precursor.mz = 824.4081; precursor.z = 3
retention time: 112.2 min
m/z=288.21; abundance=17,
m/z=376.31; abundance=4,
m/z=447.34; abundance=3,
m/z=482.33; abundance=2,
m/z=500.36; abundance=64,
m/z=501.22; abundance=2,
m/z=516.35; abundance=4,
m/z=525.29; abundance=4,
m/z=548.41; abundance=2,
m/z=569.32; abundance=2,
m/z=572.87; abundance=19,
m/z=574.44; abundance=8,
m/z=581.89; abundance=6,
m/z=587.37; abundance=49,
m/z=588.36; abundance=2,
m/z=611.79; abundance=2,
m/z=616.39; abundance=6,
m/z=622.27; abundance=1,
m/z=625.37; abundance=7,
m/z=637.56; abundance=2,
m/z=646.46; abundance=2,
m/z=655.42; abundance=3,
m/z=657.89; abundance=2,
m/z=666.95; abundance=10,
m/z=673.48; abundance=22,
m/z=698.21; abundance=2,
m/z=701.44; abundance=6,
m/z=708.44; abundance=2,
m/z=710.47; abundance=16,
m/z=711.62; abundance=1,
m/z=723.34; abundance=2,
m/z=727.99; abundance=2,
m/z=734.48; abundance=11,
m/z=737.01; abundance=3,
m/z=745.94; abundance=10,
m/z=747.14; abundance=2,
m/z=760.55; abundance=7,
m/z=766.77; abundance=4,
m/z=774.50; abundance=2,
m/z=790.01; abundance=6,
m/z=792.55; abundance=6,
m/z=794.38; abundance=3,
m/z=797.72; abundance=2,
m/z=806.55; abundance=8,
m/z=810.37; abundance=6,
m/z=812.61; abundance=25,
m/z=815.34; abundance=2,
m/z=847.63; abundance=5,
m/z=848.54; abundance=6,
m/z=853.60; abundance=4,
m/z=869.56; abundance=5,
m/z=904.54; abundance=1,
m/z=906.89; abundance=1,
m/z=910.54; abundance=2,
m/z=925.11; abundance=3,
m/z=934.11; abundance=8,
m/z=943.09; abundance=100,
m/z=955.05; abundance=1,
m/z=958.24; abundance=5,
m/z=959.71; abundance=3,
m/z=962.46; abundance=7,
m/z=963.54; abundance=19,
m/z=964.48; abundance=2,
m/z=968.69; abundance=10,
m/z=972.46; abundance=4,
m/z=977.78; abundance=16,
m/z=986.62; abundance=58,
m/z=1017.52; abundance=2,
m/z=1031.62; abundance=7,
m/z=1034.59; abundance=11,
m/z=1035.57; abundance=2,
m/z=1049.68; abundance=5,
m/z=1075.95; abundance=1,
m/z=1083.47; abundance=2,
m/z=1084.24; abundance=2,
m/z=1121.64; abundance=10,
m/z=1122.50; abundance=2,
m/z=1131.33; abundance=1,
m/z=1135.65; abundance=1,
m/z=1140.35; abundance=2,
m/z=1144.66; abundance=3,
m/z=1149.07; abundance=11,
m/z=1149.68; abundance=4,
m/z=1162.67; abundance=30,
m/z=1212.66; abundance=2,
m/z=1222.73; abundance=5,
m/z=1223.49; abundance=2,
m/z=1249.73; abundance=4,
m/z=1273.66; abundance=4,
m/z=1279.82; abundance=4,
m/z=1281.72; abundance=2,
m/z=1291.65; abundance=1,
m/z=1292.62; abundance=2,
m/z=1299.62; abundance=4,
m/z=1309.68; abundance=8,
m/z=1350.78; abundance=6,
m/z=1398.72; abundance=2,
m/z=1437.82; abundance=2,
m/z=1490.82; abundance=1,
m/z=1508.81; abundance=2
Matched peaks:
288.21	y2
500.36	y4
587.37	y5
734.48	y6
848.54	y7
963.54	y8
1034.59	y9
1121.64	y10
1222.73	y11
1309.68	y12
574.44	b4
673.48	b5
760.55	b6
847.63	b7
962.46	b8
1049.68	b9
1162.67	b10
1249.73	b11
625.37	b11 2+
1350.78	b12
1437.82	b13
1508.81	b14
812.61	b15 2+
869.56	b16 2+
943.09	b17 2+
986.62	b18 2+
1149.07	b21 2+
1031.62	b9-H2O
1144.66	b10-H2O
616.39	b11-H2O 2+
666.95	b12-H2O 2+
710.47	b13-H2O 2+
745.94	b14-H2O 2+
934.11	b17-H2O 2+
977.78	b18-H2O 2+
447.34	a3
501.22	y4 13C
588.36	y5 13C
964.48	y8 13C
1035.57	y9 13C
1122.50	y10 13C
Peptide matches:
1. (tmt)-SASVVSSDSISTSADNFSPDLR	99%
Formula: C100[13C]4H168N27[15N]O41
Matched intensity: 76%
Backbone bonds with an ion: 17 of 21
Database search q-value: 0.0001
Source protein: Phosphatidylinositol-3,5-bisphosphate 3-phosphatase MTMR2 (MTMR2, Q13614)
Taxon: Homo sapiens
Precursor neutral mass: 2470.202 Da
Stretches of unproven order: S1-V4, P19-D20

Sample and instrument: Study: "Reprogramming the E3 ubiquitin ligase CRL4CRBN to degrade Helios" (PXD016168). Species sampled: Homo sapiens. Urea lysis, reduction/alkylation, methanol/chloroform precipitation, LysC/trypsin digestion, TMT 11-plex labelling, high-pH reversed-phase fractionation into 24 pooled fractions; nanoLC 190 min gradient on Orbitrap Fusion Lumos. Experimental condition: run type: fraction series; strain: Jurkat; material: cells; health: T-cell acute lymphoblastic leukemia cell line; time: 4 hours; tmt channels: vehicle (DMSO) x3, ALV1 1 µM, ALV2 1 µM; fraction: 17. Proteolysis was carried out with trypsin. MS instrument: Orbitrap Fusion Lumos | fragmentation: CID. Fragments were measured at unit resolution, so match them within 0.5 m/z.